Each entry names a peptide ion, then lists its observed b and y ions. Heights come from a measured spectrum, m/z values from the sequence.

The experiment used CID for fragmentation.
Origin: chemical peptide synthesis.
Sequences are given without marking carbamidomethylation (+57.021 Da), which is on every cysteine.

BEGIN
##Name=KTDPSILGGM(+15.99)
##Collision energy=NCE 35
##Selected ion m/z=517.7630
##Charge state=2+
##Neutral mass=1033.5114
#peak_mz  Relative  assignment
166.053  16.00  y1
223.075  12.00  y2
230.150  3.00  b2
280.096  52.98  y3
345.177  27.00  b3
393.180  100.00  y4
435.240  2.00  b9^2
442.230  2.00  b4
506.264  7.00  y5
529.262  5.00  b5
593.296  3.00  y6
642.346  97.02  b6
690.349  39.99  y7
755.430  91.02  b7
805.376  7.00  y8
812.451  13.00  b8
869.473  15.00  b9
END

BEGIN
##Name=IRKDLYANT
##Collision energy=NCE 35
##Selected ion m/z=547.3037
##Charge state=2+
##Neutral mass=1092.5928
#peak_mz  Relative  assignment
234.108  13.98  y2
270.192  10.75  b2
305.146  4.30  y3
313.703  2.15  b5^2
395.235  8.60  b6^2
398.287  11.83  b3
412.711  3.23  y7^2
430.753  50.54  b7^2
468.209  5.38  y4
487.775  81.74  b8^2
490.762  7.53  y8^2
513.314  33.33  b4
581.293  6.45  y5
626.398  24.73  b5
696.320  1.07  y6
789.462  61.28  b6
824.415  9.68  y7
860.499  100.00  b7
974.542  8.60  b8
END

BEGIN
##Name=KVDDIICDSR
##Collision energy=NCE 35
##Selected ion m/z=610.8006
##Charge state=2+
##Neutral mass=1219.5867
#peak_mz  Relative  assignment
228.171  3.00  b2
262.151  74.02  y2
325.650  2.00  y5^2
343.198  10.00  b3
377.178  4.00  y3
458.225  18.99  b4
537.209  17.00  y4
571.309  10.00  b5
650.293  33.01  y5
684.393  10.00  b6
763.377  35.01  y6
844.423  2.00  b7
878.404  27.00  y7
959.450  100.00  b8
993.431  47.00  y8
1046.482  2.00  b9
1092.499  35.01  y9
END

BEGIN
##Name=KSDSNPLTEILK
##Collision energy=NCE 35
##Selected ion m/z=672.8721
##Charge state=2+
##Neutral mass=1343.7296
#peak_mz  Relative  assignment
216.134  3.26  b2
260.197  18.48  y2
315.148  1.09  b6^2
331.161  13.05  b3
373.281  15.22  y3
407.258  1.09  y7^2
418.193  3.26  b4
422.214  2.17  b8^2
486.735  3.26  b9^2
502.324  10.87  y4
532.236  13.05  b5
543.277  5.44  b10^2
599.819  4.35  b11^2
603.371  17.40  y5
629.289  2.17  b6
716.455  6.52  y6
742.373  11.96  b7
813.508  100.00  y7
843.421  10.87  b8
927.551  19.57  y8
972.463  44.56  b9
1014.583  39.14  y9
1085.547  53.27  b10
1129.610  31.52  y10
1198.631  50.00  b11
1216.642  86.96  y11
END